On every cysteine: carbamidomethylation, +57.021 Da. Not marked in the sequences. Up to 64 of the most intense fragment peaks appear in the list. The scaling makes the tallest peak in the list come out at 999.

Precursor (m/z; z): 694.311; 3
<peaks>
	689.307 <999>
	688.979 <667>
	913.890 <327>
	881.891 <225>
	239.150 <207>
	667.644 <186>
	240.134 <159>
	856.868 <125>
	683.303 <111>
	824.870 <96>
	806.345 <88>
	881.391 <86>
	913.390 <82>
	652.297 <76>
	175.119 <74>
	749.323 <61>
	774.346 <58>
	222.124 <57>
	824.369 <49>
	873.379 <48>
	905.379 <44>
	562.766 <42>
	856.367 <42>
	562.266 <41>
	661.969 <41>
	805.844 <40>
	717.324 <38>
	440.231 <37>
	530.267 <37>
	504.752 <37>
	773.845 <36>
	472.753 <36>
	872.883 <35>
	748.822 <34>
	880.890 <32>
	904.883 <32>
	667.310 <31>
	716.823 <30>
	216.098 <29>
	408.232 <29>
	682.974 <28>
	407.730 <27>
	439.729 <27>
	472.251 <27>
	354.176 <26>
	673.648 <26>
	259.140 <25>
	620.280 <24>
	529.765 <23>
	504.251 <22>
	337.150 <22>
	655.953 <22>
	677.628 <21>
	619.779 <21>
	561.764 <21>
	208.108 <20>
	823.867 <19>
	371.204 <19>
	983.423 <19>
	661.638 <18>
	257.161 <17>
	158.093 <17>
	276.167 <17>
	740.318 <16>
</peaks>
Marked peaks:
y1 175.12
y2 276.17
y7++ 439.73
y8++ 504.25
y9++ 561.76
b2 257.16
b3 371.20
b4 472.25
y1-NH3 158.09
y2-NH3 259.14
y7-CH4SO++ 407.73
y9-CH4SO++ 529.77
b2-H2O 239.15
b2-NH3 240.13
b3-NH3 354.18
y7-CH4SO++ iso1 408.23
ID: QKNTNEEDDEVREAM[Oxidation]TR
Confidence: 0.90
Could also be: -
Matched intensity: 15%
Backbone bonds with an ion: 8 of 16
From protein: Double-strand break repair protein MRE11 (MRE11, P49959)
Location: 509-525
Species: Homo sapiens
Neutral mass: 2079.911 Da
Residues the ladder does not order: Q1-K2, N5-D8, V11-M15

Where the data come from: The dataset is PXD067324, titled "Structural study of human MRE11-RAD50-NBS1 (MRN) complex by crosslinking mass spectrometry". Material from Homo sapiens was analysed. Experimental condition: material: purified recombinant MRN complex with ATM and DNA; strain: Expi293F (expression host); treatment: BS3 crosslinking with 80 bp dsDNA, ATP and ATM; extract: in-gel trypsin digest. The digest was prepared with trypsin. The spectra were recorded on Orbitrap Exploris 480. Multiply charged fragments may be listed at their singly charged m/z, since the data were charge-deconvoluted.